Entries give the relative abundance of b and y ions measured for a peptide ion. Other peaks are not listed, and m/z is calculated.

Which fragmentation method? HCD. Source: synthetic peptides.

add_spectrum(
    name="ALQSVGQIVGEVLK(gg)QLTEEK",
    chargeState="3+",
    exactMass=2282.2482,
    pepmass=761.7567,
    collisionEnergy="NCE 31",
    data={147.113: (24, "y1"), 185.128: (69, "b2"), 276.155: (28, "y2"), 313.187: (46, "b3"), 400.219: (21, "b4"), 405.198: (25, "y3"), 495.267: (17, "y7(2+)"), 499.287: (6, "b5"), 506.246: (62, "y4"), 551.809: (18, "y8(2+)"), 601.343: (11, "y9(2+)"), 619.330: (32, "y5"), 665.864: (7, "y10(2+)"), 684.367: (13, "b7"), 694.375: (63, "y11(2+)"), 743.909: (46, "y12(2+)"), 747.388: (57, "y6"), 797.452: (13, "b8"), 800.451: (32, "y13(2+)"), 864.481: (14, "y14(2+)"), 892.991: (100, "y15(2+)"), 942.525: (29, "y16(2+)"), 986.042: (57, "y17(2+)"), 989.526: (61, "y7"), 1050.071: (18, "y18(2+)"), 1102.610: (49, "y8"), 1201.679: (29, "y9"), 1330.721: (11, "y10"), 1387.743: (77, "y11"), 1486.811: (34, "y12")}
)

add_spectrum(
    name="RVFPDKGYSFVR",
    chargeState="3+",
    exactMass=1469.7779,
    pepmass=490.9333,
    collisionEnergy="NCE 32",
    data={175.119: (13, "y1"), 256.177: (8, "b2"), 274.187: (4, "y2"), 336.179: (1, "y5(2+)"), 400.724: (11, "b7(2+)"), 403.245: (57, "b3"), 421.256: (11, "y3"), 428.737: (11, "y7(2+)"), 482.256: (4, "b8(2+)"), 486.251: (1, "y8(2+)"), 500.298: (1, "b4"), 508.288: (54, "y4"), 534.777: (3, "y9(2+)"), 599.306: (2, "b10(2+)"), 608.311: (2, "y10(2+)"), 615.325: (71, "b5"), 671.351: (33, "y5"), 728.373: (100, "y6"), 743.420: (10, "b6"), 800.441: (5, "b7"), 856.468: (7, "y7"), 971.495: (5, "y8"), 1068.547: (2, "y9")}
)

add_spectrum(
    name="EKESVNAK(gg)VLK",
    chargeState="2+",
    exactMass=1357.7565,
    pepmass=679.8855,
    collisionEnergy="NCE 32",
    data={147.113: (32, "y1"), 258.145: (20, "b2"), 260.197: (22, "y2"), 359.265: (12, "y3"), 387.187: (30, "b3"), 601.403: (20, "y4"), 615.364: (20, "y10(2+)"), 672.440: (23, "y5"), 786.483: (64, "y6"), 885.552: (28, "y7"), 972.584: (84, "y8"), 1000.506: (8, "b8"), 1099.574: (10, "b9"), 1101.626: (100, "y9"), 1212.658: (8, "b10")}
)

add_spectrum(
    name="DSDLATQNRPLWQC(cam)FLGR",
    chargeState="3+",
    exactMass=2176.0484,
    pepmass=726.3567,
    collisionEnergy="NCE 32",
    data={175.119: (2, "y1"), 203.066: (8, "b2"), 232.140: (2, "y2"), 318.093: (37, "b3"), 345.224: (1, "y3"), 431.177: (7, "b4"), 483.734: (1, "y7(2+)"), 492.293: (3, "y4"), 502.214: (5, "b5"), 652.324: (8, "y5"), 666.853: (6, "y10(2+)"), 723.875: (21, "y11(2+)"), 780.382: (6, "y6"), 787.904: (24, "y12(2+)"), 838.428: (85, "y13(2+)"), 873.946: (100, "y14(2+)"), 930.489: (20, "y15(2+)"), 966.461: (4, "y7"), 988.002: (16, "y16(2+)"), 1176.598: (8, "y9")}
)